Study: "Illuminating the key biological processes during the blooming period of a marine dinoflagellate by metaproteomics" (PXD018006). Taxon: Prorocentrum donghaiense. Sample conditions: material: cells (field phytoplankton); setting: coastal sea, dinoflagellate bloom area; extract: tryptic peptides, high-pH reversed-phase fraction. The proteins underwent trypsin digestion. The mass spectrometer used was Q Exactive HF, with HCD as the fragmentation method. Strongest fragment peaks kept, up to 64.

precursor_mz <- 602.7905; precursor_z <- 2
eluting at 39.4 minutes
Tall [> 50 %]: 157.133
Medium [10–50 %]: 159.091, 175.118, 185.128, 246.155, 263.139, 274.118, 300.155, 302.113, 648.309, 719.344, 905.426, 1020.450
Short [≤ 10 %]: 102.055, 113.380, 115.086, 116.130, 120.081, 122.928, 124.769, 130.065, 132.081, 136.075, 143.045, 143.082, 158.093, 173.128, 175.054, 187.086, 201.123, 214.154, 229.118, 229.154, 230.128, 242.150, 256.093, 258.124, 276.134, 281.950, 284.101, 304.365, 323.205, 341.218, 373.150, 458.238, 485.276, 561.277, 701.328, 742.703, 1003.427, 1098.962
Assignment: AIDWASWEAR
Confidence: secure, 99%
Lower-ranked matches: none
Mods: none; Elemental formula: C55H77N15O16; Precursor error: -0.7 ppm; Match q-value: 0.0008; Precursor neutral mass: 1203.566 Da
What each peak is:
imm E	102.06
a2	157.13
y1-NH3	158.09
imm W	159.09
y1	175.12
b2	185.13
int(ID-CO)	201.12
int(ID)	229.12
int(WA-CO)	230.13
y2	246.16
int(WA)	258.12
int(SW)	274.12
b3	300.16
int(DW)	302.11
int(DWA)	373.15
y4	561.28
y5	648.31
y6-H2O	701.33
y6	719.34
y7	905.43
y8-NH3	1003.43
y8	1020.45